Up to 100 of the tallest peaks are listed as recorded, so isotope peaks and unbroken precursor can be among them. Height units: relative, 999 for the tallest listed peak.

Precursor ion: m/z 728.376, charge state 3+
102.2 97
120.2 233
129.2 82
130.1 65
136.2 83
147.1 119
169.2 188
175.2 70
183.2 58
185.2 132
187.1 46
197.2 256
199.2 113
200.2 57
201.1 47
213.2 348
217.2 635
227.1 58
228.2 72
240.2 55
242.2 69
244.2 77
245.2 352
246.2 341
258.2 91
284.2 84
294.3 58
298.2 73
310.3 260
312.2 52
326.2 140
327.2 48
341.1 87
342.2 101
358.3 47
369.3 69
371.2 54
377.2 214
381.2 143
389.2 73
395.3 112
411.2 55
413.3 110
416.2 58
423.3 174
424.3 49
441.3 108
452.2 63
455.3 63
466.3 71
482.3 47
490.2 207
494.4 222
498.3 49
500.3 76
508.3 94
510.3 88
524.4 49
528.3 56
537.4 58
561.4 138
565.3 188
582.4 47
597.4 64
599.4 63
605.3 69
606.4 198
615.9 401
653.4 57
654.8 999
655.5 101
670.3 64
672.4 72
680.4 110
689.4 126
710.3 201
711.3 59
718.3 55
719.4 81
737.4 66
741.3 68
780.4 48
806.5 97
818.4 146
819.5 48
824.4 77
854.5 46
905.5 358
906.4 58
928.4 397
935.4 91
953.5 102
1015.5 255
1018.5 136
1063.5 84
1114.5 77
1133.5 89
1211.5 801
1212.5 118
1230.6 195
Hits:
1) PVILAADGSEPDLSEQALTEK (prob. 99%)
PTMs: none | Share of listed intensity explained: 37% | Bonds covered: 17 of 20 | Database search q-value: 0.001
Labelled peaks: 129.2 is y1-H2O, 147.1 is y1, 169.2 is a2, 197.2 is b2, 258.2 is y2-H2O, 310.3 is b3, 377.2 is y3, 395.3 is a4, 423.3 is b4, 424.3 is b4 iso1, 466.3 is a5, 490.2 is y4, 494.4 is b5, 537.4 is a6, 561.4 is y5, 565.3 is b6, 615.9 is y11^2, 672.4 is y6-NH3, 680.4 is b7 or y12^2, 689.4 is y6, 719.4 is b8-H2O, 737.4 is b8, 806.5 is b9-H2O, 818.4 is y7, 819.5 is y7 iso1, 824.4 is b9, 905.5 is y8, 906.4 is y8 iso1, 928.4 is y18-H2O^2, 953.5 is b10, 1018.5 is y9, 1133.5 is y10, 1230.6 is y11

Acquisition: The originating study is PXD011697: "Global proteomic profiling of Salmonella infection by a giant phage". Sample origin: Salmonella phage SPN3US. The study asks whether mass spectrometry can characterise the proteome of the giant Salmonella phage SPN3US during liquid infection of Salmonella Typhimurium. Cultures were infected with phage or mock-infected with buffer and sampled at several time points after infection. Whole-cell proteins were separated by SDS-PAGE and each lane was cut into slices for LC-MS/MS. Experimental condition: material: cells; medium: M9CA medium with glucose. Digestion: trypsin. What were the spectra measured on? Orbitrap Fusion Lumos. Fragment masses are of low resolution, good to about 0.5 m/z.